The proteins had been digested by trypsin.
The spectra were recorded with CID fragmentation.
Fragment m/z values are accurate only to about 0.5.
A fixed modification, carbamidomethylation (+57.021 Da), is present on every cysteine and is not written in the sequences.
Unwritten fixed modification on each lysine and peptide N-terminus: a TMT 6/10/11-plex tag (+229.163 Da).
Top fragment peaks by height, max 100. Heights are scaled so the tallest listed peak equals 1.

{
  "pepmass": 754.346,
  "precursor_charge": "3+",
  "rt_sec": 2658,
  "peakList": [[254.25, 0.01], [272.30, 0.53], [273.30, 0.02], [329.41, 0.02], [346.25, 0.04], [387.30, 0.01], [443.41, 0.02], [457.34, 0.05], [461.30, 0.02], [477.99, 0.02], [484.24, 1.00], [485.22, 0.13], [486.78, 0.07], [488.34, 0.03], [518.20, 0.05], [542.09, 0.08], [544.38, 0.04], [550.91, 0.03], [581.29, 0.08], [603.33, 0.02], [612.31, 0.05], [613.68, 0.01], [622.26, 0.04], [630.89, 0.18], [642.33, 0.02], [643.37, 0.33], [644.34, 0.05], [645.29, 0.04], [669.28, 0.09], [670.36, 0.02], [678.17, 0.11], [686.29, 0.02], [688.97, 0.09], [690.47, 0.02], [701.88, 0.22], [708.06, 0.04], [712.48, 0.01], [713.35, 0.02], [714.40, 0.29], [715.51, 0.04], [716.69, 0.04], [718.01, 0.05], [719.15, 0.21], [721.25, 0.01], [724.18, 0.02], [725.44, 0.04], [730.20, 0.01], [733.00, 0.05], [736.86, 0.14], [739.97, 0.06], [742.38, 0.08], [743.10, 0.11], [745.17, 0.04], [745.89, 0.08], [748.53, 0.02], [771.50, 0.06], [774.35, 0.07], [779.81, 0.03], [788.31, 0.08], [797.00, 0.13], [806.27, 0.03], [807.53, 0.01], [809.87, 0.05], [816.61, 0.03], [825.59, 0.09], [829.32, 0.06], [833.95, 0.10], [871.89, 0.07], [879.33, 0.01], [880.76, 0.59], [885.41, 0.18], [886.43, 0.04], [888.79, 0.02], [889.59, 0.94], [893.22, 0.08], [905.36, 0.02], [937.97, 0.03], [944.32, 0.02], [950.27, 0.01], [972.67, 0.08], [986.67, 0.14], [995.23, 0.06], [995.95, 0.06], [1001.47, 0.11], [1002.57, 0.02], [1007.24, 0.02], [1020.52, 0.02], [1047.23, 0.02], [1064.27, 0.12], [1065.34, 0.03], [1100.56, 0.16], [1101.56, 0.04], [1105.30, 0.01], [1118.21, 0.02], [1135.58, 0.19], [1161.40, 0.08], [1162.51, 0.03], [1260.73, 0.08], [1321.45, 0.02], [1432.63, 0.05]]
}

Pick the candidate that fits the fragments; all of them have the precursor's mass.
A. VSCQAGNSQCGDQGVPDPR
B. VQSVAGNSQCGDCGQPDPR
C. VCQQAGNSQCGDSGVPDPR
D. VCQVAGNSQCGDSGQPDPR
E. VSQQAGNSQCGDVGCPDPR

B
Number of matched b and y ions: 10 for A, 26 for B, 7 for C, 10 for D and 12 for E.

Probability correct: 0.99
Ions assigned: 272.30: y(2) | 484.24: y(4) | 612.31: y(5) | 669.28: y(6) | 829.32: y(7) | 944.32: y(8) | 1001.47: y(9) | 1161.40: y(10) | 581.29: y(10)^2+ | 688.97: y(12)^2+ | 745.89: y(13)^2+ | 774.35: y(14)^2+ | 809.87: y(15)^2+ | 457.34: b(2) | 544.38: b(3) | 643.37: b(4) | 714.40: b(5) | 771.50: b(6) | 885.41: b(7) | 1100.56: b(9) | 550.91: b(9)^2+ | 1260.73: b(10) | 630.89: b(10)^2+ | 1432.63: b(12) | 797.00: b(13)^2+ | 825.59: b(14)^2+ | 889.59: b(15)^2+ | 937.97: b(16)^2+ | 736.86: y(13)-H2O^2+ | 880.76: b(15)-H2O^2+ | 986.67: b(17)-H2O^2+ | 485.22: y(4) isotope | 644.34: b(4) isotope | 670.36: y(6) isotope | 715.51: b(5) isotope | 886.43: b(7) isotope | 1002.57: y(9) isotope | 1101.56: b(9) isotope | 1162.51: y(10) isotope